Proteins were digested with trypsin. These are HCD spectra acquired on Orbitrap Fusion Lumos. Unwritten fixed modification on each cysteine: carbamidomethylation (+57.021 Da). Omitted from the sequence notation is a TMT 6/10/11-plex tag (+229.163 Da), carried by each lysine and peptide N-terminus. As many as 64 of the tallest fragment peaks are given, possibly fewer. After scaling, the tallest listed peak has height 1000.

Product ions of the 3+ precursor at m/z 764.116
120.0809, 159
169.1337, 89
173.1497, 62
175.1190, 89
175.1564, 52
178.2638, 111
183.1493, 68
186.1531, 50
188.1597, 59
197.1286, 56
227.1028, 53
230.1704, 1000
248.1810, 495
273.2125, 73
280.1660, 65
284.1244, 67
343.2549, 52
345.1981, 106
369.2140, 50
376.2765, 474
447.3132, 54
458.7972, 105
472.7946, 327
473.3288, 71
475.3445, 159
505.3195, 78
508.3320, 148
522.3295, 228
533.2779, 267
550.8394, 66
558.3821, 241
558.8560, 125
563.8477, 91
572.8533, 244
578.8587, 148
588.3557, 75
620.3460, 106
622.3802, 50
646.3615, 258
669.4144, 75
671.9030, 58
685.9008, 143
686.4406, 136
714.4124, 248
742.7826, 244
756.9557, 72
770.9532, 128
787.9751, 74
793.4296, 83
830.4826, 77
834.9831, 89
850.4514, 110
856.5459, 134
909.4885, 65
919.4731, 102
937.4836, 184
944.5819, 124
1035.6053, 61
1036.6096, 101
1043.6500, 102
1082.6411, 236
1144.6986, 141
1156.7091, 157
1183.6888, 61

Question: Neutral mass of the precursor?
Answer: 2289.326 Da, found by subtracting 1.00728 from the m/z and multiplying the difference by 3.

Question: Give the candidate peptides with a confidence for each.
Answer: DLKEVTPEGLQM[Oxidation]VK (0.99)

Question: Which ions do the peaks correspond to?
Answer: 376.28 (y1 +K), 475.34 (y2 +V), 622.38 (y3 +M[Oxidation]), 345.20 (b1 +D), 944.58 (b4 +LKE), 472.79 (b4++), 1043.65 (b5 +V), 522.33 (b5++), 1144.70 (b6 +T), 572.85 (b6++), 685.90 (b8++ +PE), 714.41 (b9++ +G), 770.95 (b10++ +L), 834.98 (b11++ +Q), 558.38 (y3-CH4SO), 686.44 (y4-CH4SO), 856.55 (y6-CH4SO), 1082.64 (y8-CH4SO), 1183.69 (y9-CH4SO), 563.85 (b6-H2O++), 742.78 (prec-CH4SO+++), 284.12 (internal PEG), 230.17 (whole tag)

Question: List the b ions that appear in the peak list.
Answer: b1, b4, b5, b6, b8, b9, b10 and b11.